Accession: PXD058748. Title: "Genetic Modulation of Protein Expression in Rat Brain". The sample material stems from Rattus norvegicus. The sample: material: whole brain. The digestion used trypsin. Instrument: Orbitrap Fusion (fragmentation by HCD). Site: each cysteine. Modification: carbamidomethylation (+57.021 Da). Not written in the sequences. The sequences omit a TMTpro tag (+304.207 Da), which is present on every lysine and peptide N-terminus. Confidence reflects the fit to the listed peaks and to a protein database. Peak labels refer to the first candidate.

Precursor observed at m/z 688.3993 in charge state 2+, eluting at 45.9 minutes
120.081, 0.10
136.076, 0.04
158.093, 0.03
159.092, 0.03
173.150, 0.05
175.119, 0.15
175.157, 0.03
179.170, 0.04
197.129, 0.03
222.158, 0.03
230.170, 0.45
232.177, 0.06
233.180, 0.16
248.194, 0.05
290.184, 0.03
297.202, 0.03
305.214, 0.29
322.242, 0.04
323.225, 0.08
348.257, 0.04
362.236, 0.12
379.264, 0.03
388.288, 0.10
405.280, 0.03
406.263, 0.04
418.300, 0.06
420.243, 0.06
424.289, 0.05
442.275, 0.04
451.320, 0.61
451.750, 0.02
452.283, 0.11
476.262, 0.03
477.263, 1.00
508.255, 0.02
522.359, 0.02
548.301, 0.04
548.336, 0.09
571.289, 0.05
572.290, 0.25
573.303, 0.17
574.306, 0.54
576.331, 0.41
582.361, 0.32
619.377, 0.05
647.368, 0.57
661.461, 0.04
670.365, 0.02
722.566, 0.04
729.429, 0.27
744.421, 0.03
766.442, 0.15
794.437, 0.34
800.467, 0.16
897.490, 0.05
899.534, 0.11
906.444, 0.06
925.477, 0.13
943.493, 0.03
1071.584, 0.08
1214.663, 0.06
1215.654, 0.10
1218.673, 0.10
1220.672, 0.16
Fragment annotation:
  477.263 b2+
  451.320 y1+
  647.368 b4+
  576.331 b3+
  794.437 b5+
  582.361 y2+
  305.214 intact tag
  729.429 y3+
  800.467 y4+
  766.442 a5+
  925.477 b6+
  362.236 b1+
  899.534 y5+
  120.081 imm. F
  548.336 a3+
  619.377 a4+
Plausible peptides: {"GDVAFMK": "99%"}
Modifications: only the fixed ones | Formula: C50[13C]14H104N10[15N]4O16S | Observed mass: 1374.784 Da | Residues the ladder does not order: none